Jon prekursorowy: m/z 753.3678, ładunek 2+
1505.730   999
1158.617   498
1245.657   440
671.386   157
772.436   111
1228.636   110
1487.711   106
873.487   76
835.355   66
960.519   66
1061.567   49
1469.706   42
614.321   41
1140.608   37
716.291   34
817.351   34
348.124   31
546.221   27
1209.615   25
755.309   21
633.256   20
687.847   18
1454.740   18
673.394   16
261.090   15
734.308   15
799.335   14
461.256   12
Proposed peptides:
#1 MESPTSTTPLNATR (confidence 0.99)
PTMs: none
Elemental formula: C61H104N18O24S
Calculated mass: 1504.7192 Da
Bonds covered: 9 of 13
Neutral mass: 1504.721 Da
Interpreted peaks:
* 1505.730 = p
* 1158.617 = y11
* 1245.657 = y12
* 671.386 = y6
* 772.436 = y7
* 1228.636 = y12-NH3
* 873.487 = y8
* 835.355 = b8
* 960.519 = y9
* 1061.567 = y10
* 614.321 = y12-H2O^2
* 1140.608 = y11-H2O
* 716.291 = b7-H2O
* 817.351 = b8-H2O
* 348.124 = b3
* 546.221 = b5
* 633.256 = b6
* 687.847 = y13^2
* 261.090 = b2
* 734.308 = b7
* 461.256 = y4

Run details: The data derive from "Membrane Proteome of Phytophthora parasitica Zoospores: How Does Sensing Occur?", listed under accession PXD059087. Source species: Phytophthora nicotianae. Sample details: material: zoospore flagella membrane fraction; time: zoospore stage; medium: V8 liquid medium, then 2% water agar for 7 days, zoospores released in water; extract: membrane-enriched (Mem-PER), SDS-PAGE gel band in-gel tryptic digest. Digested with trypsin. Analysis was carried out on timsTOF Pro.